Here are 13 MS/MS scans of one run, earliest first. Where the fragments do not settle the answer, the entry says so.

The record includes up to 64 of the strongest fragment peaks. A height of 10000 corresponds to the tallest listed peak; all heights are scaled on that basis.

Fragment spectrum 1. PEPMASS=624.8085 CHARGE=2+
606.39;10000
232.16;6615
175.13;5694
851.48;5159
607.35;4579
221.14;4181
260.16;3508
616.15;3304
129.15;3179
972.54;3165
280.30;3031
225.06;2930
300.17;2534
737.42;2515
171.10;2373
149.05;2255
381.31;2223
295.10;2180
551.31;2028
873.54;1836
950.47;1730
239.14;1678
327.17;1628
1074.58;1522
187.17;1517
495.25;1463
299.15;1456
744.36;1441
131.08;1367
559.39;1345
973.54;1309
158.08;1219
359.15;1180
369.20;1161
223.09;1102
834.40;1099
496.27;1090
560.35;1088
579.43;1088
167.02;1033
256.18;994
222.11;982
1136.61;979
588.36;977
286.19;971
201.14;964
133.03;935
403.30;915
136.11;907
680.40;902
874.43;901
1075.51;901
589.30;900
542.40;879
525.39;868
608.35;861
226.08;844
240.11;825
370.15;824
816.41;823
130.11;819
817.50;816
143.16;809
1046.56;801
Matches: {"C[+57.0215]VVESDRVER": "probable, 95%"}
Peak assignments: a1 133.03; y1-NH3 158.08; y1 175.13; a2 232.16; b2 260.16; y2-H2O 286.19; b3 359.15; y6++ 381.31; y3 403.30; y8++ 495.25; y4-NH3 542.40; y4 559.39; precursor-H2O++ 616.15; y6-NH3 744.36; b9 1074.58; b9 iso1 1075.51

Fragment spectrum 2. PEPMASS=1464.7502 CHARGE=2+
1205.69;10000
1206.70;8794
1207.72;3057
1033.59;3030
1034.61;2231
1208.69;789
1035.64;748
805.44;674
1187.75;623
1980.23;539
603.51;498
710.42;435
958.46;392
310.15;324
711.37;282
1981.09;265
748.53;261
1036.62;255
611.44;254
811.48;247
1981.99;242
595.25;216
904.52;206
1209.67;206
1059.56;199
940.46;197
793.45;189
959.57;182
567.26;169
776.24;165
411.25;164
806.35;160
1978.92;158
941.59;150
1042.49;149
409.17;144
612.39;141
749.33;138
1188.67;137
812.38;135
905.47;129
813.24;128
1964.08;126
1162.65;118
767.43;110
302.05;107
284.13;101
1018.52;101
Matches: no peptide assigned

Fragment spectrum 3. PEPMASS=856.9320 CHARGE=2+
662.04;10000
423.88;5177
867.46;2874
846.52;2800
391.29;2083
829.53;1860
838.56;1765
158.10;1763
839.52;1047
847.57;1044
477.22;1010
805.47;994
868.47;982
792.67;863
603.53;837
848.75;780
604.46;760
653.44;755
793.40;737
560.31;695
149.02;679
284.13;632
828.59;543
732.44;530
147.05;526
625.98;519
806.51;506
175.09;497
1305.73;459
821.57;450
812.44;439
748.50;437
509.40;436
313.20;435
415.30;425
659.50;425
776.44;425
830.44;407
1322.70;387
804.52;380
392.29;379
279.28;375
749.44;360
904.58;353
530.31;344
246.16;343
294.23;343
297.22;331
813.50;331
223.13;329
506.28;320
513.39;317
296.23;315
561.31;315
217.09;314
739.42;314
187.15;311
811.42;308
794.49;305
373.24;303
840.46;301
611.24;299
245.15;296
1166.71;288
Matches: none found

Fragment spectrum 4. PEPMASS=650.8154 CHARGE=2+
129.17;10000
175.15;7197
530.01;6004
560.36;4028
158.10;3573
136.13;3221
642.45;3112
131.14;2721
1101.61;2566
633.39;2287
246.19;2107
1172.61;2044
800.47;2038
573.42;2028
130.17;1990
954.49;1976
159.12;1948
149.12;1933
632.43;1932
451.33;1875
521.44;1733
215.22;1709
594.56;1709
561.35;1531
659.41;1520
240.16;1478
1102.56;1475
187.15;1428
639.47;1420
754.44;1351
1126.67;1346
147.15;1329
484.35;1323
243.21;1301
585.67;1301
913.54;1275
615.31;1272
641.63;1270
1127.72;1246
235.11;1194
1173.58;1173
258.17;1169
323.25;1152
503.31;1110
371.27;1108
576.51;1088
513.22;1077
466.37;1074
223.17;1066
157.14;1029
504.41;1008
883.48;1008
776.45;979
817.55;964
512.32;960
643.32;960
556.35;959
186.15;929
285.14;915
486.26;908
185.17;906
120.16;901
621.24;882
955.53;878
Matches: {"KAFAESTDFER": "probable, 95%"}
Peak assignments: imm(F) 120.16; y1-H2O 157.14; y1 175.15; y3 451.33; y6 754.44; y7 883.48; y8 954.49; y8 iso1 955.53; y9 1101.61; y9 iso1 1102.56; b10 1126.67; y10 1172.61; y10 iso1 1173.58

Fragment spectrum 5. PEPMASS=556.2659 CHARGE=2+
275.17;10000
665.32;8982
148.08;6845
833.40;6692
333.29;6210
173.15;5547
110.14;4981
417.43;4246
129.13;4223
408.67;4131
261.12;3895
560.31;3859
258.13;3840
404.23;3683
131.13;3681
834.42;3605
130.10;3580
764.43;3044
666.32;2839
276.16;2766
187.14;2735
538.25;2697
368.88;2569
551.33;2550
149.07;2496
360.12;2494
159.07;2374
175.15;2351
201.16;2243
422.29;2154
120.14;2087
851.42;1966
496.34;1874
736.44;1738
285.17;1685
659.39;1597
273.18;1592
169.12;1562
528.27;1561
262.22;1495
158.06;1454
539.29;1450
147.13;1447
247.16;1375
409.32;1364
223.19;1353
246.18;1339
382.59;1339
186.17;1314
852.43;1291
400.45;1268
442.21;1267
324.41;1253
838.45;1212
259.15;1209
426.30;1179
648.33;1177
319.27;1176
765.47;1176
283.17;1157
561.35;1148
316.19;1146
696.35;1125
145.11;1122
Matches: none found

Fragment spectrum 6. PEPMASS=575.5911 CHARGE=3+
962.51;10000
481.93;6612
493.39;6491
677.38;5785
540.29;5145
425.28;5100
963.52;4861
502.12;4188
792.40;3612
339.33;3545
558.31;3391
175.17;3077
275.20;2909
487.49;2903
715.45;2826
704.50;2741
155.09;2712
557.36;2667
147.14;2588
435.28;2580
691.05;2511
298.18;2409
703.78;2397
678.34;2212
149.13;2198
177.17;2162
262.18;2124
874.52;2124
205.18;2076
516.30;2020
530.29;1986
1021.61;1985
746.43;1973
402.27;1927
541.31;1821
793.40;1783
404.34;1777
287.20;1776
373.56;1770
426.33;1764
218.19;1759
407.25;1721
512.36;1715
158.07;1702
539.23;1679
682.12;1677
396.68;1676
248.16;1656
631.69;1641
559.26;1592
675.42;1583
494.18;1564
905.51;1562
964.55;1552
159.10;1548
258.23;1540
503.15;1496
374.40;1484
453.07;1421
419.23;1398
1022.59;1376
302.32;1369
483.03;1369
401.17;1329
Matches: {"FGPGSC[+57.0215]RGLDHDYSR with an M+1 precursor": "probable, 90%"}
Peak assignments: y1 175.17; a2 177.17; b2 205.18; y2 262.18; y5++ 339.33; y6++ 396.68; y3-H2O 407.25; y3 425.28; y3 iso1 426.33; y8++ 481.93; y4 540.29; y4 iso1 541.31; y5 677.38; y5 iso1 678.34; y6 792.40; y6 iso1 793.40; y7 905.51; y8 962.51; y8 iso1 963.52

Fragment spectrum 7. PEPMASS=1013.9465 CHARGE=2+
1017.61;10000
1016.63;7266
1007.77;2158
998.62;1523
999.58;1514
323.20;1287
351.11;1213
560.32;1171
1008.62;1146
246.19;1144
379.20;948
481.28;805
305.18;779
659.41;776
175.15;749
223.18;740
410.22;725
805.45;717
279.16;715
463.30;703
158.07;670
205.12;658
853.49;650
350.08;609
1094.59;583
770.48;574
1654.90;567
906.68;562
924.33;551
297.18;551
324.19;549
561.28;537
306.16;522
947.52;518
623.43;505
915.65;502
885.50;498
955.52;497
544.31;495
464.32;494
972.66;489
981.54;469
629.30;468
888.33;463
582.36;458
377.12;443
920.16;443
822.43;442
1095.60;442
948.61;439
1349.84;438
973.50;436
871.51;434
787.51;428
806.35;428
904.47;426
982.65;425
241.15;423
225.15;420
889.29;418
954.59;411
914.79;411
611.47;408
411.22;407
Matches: unassigned

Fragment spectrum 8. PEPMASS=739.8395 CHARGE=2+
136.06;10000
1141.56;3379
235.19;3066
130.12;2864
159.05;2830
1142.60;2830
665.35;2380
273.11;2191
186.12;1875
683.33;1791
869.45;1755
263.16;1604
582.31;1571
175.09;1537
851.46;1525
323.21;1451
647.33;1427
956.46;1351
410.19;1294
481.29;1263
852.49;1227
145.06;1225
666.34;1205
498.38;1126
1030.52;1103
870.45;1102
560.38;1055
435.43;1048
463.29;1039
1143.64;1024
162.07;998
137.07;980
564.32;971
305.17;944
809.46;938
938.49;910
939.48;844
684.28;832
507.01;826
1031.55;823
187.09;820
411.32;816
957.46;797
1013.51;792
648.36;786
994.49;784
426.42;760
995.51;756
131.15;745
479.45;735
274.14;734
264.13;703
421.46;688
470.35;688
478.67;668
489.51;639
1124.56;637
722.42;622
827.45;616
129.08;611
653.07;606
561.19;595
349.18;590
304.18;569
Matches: unidentified

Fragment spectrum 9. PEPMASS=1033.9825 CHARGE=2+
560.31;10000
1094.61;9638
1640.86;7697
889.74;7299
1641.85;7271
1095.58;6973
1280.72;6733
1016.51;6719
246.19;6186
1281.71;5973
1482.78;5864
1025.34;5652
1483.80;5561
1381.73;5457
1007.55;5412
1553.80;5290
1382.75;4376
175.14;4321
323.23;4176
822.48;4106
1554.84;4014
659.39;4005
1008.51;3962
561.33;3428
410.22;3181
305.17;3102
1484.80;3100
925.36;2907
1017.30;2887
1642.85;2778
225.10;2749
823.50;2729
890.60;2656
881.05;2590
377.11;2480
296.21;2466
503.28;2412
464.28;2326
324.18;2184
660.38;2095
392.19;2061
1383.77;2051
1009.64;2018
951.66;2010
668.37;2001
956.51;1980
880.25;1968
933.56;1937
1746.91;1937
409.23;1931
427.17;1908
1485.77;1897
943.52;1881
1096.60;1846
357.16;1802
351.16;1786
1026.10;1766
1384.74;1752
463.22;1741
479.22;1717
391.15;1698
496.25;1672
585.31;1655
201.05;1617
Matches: unknown

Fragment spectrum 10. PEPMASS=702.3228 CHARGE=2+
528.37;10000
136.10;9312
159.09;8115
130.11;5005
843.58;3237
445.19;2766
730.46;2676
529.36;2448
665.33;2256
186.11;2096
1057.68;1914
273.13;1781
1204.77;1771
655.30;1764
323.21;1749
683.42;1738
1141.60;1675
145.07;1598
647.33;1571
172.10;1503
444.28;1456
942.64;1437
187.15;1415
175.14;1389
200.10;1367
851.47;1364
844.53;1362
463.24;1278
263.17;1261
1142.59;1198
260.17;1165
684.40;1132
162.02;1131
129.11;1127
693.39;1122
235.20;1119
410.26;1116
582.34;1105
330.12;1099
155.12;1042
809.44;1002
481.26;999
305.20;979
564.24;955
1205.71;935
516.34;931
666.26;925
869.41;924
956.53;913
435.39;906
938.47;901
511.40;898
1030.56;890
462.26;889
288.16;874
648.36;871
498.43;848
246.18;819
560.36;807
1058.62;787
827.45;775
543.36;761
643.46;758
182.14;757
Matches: no peptide assigned

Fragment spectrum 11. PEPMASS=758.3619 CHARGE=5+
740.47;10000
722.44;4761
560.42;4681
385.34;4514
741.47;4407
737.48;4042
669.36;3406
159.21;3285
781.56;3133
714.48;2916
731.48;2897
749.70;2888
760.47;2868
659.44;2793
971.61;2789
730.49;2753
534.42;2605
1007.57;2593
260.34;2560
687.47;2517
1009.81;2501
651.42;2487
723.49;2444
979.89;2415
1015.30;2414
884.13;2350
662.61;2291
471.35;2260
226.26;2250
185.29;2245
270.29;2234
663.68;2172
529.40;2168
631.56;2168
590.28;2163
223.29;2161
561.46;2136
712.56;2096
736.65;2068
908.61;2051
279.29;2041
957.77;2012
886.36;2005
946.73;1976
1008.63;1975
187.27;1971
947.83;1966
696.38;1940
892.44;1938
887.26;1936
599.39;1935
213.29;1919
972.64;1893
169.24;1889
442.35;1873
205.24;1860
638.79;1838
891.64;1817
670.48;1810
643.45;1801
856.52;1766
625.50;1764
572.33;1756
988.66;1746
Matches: unidentified

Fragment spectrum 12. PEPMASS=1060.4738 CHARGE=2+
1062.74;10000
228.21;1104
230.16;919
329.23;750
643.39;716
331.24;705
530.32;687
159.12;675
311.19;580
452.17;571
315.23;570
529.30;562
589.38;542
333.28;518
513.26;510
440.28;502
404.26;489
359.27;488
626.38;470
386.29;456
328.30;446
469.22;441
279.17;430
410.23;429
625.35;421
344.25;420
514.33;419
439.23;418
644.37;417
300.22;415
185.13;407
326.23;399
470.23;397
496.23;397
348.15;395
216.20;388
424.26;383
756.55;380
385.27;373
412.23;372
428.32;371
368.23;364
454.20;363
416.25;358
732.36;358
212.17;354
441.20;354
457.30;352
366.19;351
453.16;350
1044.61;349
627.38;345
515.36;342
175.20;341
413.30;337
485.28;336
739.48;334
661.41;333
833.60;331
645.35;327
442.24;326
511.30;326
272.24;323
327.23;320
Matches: none found

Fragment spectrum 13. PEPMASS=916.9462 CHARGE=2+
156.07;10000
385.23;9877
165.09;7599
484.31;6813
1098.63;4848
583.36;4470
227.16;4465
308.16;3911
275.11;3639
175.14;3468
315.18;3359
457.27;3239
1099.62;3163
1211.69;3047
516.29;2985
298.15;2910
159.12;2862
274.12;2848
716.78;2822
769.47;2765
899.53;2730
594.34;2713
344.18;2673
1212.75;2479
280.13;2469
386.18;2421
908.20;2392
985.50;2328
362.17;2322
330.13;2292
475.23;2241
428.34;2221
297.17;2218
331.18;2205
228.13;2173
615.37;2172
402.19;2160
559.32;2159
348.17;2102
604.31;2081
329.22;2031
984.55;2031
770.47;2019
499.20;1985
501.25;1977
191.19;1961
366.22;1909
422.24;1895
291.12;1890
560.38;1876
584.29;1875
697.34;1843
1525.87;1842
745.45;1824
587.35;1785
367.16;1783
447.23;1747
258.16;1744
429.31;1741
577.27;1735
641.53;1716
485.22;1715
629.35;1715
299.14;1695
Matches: unassigned

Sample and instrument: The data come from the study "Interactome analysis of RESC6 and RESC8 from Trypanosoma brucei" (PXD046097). Sample from Trypanosoma brucei. The study asks how the organizer protein RESC14 shapes protein interactions within the RNA editing substrate binding complex in Trypanosoma brucei mitochondria. RESC6 and RESC8 were TurboID-tagged in a RESC14 RNAi background, biotinylated mitochondrial proteins were pulled down with streptavidin, and the parental 29-13 cells served as the negative control. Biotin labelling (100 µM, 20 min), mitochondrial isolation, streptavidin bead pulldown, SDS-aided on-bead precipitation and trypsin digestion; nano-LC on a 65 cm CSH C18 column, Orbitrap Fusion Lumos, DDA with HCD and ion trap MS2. For digestion, trypsin was used. Instrument used: Orbitrap Fusion Lumos. Fragmentation used: HCD. MS2 resolution: low (0.5 m/z tolerance).